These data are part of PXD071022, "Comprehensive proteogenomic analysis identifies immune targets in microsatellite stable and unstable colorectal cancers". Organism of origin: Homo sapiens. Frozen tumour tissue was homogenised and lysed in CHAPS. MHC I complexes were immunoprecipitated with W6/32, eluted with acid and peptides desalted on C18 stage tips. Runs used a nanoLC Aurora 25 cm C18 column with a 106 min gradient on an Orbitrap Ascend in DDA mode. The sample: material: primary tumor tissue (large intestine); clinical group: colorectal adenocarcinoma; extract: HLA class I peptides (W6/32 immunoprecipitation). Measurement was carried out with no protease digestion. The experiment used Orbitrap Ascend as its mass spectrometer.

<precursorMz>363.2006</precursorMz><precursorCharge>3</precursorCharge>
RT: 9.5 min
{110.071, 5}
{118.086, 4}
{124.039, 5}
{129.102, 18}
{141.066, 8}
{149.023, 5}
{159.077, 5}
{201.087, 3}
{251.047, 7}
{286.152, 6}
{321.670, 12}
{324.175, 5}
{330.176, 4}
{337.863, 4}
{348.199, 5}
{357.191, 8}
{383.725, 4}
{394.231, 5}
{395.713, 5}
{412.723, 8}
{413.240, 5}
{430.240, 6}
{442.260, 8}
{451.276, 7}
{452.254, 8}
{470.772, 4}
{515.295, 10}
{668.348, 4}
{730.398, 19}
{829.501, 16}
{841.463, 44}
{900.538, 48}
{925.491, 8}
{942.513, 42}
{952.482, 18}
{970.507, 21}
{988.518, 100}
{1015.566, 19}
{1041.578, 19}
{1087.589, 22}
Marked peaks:
118.086 → y1+
286.152 → b2+
357.191 → b3+
321.670 → b5++
841.463 → b7+
970.507 → b8+
412.723 → b7-NH3++
942.513 → a8+
1087.589 → prec+
Leading candidate: REAERAKEV
Assignment confidence: firm, 99%
Other candidates: none in contention
Mods: none
Molecular formula: C44H78N16O16
Backbone bonds with an ion: 5 of 8
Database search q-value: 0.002
Taxon: Homo sapiens
Order not fixed by the main ion series: R1-E2, E4-R5, A6-K7